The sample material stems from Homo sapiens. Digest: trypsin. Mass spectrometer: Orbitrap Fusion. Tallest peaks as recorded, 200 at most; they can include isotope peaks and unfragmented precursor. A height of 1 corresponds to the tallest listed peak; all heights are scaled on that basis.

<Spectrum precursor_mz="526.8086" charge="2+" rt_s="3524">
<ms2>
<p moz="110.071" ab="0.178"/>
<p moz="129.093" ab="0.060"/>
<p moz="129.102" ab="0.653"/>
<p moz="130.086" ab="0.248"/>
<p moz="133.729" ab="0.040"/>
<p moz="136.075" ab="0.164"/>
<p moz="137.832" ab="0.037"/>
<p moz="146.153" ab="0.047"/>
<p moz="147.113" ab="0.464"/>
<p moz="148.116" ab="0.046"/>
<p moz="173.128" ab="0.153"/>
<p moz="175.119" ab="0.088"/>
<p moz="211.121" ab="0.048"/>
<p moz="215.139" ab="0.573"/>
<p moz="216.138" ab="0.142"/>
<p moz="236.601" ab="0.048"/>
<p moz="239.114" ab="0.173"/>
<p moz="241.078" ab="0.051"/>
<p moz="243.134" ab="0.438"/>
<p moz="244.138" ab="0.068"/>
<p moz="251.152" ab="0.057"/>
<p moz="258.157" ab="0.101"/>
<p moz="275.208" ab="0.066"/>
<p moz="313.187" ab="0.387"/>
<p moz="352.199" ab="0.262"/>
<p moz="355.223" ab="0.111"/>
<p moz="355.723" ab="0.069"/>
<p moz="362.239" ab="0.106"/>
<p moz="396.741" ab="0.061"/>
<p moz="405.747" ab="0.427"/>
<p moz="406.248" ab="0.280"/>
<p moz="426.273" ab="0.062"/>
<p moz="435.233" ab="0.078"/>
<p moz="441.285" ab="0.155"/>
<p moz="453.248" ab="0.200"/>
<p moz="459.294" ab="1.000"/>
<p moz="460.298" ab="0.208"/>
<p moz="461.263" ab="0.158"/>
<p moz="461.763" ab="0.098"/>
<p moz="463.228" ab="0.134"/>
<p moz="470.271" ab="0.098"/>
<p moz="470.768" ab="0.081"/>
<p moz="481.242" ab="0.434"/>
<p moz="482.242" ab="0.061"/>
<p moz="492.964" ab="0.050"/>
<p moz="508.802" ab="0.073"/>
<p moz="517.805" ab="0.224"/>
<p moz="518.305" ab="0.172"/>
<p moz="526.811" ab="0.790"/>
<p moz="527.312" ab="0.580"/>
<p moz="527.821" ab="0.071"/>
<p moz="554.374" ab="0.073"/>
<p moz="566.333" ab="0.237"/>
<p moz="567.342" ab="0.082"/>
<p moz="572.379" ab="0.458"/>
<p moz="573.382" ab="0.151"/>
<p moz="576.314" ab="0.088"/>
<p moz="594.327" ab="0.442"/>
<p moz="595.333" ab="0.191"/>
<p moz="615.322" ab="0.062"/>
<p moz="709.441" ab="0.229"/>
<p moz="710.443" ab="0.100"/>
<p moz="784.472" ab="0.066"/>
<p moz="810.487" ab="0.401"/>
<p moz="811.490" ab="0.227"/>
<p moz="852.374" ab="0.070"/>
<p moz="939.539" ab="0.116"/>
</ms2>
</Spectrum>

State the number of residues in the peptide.
Residues: 9.

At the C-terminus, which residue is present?
That is lysine (K).

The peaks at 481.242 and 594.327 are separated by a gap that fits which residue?
Observed 113.085, residue mass 113.084, matched to leucine or isoleucine (L/I).

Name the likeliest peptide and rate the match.
LETHLPSKK
How sure: 99%

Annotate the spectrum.
110.071: Imm-H, 129.102: y1-H2O, 130.086: y1-NH3, 147.113: y1, 148.116: y1 13C, 211.121: int(TH-CO), 215.139: a2, 239.114: int(TH), 243.134: b2, 244.138: b2 13C, 251.152: int(HL), 275.208: y2, 313.187: int(PSK), 352.199: int(THL), 355.223: y6 2+, 355.723: y6 2+ 13C, 362.239: y3, 396.741: y7-H2O 2+, 405.747: y7 2+, 406.248: y7 2+ 13C, 426.273: int(LPSK), 441.285: y4-H2O, 453.248: a4, 459.294: y4, 460.298: y4 13C, 461.263: y8-H2O 2+, 461.763: y8-H2O 2+ 13C, 463.228: b4-H2O, 470.271: y8 2+, 470.768: y8 2+ 13C, 481.242: b4, 482.242: b4 13C, 517.805: p-H2O 2+, 518.305: p-H2O 2+ 13C, 526.811: p 2+, 527.312: p 2+ 13C, 554.374: y5-H2O, 566.333: a5, 572.379: y5, 573.382: y5 13C, 576.314: b5-H2O, 594.327: b5, 595.333: b5 13C, 709.441: y6, 710.443: y6 13C, 810.487: y7, 811.490: y7 13C, 939.539: y8

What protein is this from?
Nucleolar protein 56 (NOP56, O00567), residues 80 to 88.

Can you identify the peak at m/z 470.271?
m/z 470.271 represents y8 2+, namely the last 8 residues (ETHLPSKK), charge 2+.